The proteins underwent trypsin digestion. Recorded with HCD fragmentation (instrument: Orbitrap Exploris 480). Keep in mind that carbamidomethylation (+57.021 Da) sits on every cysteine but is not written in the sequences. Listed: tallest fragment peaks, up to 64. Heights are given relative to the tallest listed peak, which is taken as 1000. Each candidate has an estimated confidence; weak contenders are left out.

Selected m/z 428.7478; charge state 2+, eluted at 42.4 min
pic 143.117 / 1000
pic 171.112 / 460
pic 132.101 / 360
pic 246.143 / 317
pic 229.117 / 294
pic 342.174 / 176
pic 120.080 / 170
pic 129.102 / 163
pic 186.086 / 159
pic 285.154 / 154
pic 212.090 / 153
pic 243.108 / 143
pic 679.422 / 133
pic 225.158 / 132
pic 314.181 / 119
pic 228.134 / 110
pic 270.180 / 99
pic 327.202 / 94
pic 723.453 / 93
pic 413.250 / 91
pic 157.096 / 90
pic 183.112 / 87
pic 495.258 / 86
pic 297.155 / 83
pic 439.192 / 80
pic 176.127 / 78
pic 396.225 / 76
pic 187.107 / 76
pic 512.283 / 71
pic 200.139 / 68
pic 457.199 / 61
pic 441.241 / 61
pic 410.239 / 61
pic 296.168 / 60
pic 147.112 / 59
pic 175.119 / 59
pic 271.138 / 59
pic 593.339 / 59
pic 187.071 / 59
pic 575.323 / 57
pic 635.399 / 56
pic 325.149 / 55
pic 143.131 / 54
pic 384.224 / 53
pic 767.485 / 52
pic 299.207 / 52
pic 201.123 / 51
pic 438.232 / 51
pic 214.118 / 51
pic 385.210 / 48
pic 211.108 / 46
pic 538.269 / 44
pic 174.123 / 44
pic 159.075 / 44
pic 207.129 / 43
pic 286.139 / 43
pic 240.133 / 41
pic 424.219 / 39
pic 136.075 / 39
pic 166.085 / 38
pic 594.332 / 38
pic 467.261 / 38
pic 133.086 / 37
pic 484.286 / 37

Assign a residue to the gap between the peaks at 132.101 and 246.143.
The separation is 114.042, consistent with asparagine (N) at residue mass 114.043.

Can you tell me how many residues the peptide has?
A total of 9 residues.

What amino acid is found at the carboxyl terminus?
L/I, leucine or isoleucine.

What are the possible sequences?
GLVGQGVNL (0.99)

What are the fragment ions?
129.102 (internal VG-28) | 132.101 (y1) | 143.117 (a2) | 157.096 (internal VG) | 171.112 (b2) | 186.086 (internal GQ) | 214.118 (internal VN) | 228.134 (y2-18) | 229.117 (y2-17) | 243.108 (internal GQG) | 246.143 (y2) | 270.180 (b3) | 271.138 (internal GVN) | 285.154 (internal VGQ) | 299.207 (a4) | 327.202 (b4) | 342.174 (internal VGQG) | 384.224 (y4-18) | 385.210 (y4-17) | 438.232 (b5-17) | 484.286 (a6) | 495.258 (b6-17) | 512.283 (b6) | 593.339 (b7-18)

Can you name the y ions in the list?
y1 and y2.